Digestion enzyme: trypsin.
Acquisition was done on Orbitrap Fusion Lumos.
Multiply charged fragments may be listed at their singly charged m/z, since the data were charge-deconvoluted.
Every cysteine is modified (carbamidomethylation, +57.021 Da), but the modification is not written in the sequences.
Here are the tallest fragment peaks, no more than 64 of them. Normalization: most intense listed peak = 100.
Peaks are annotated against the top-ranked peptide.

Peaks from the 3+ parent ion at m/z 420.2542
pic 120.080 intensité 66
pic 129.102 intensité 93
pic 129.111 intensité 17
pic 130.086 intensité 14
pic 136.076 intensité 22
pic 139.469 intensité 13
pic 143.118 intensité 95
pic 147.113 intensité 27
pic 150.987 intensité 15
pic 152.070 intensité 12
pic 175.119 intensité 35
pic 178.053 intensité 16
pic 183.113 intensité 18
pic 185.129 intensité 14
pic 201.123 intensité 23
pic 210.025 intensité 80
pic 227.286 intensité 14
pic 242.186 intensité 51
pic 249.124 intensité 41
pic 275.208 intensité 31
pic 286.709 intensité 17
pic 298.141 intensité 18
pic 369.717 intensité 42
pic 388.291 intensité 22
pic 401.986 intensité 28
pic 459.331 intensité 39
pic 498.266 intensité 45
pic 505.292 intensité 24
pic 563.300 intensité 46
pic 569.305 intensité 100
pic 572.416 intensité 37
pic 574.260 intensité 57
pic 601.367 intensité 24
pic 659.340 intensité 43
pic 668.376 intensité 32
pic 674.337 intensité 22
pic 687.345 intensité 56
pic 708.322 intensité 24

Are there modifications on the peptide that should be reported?
No, nothing to report.

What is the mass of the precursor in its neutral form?
From (m/z − 1.00728) × 3 we get 1257.741 Da.

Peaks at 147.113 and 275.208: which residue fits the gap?
The residue matching the gap of 128.095 is lysine (K), residue mass 128.095.

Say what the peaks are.
129.10 → y1-H2O
574.26 → b6
687.35 → b7
459.33 → y4
572.42 → y5
275.21 → y2
147.11 → y1
388.29 → y3
286.71 → y5^2
130.09 → y1-NH3

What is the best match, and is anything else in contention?
ERGGSSLLAIKK (confidence 99%)

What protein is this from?
Histone H1 (His1, P02255), residues 62 to 73 (not unique: other genes encoding it, 4).

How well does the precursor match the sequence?
The calculated m/z equals 420.2541; accordingly, the error equals +0.2 ppm.

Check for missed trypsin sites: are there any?
The enzyme failed to cut after R2 and K11, giving a count of 2.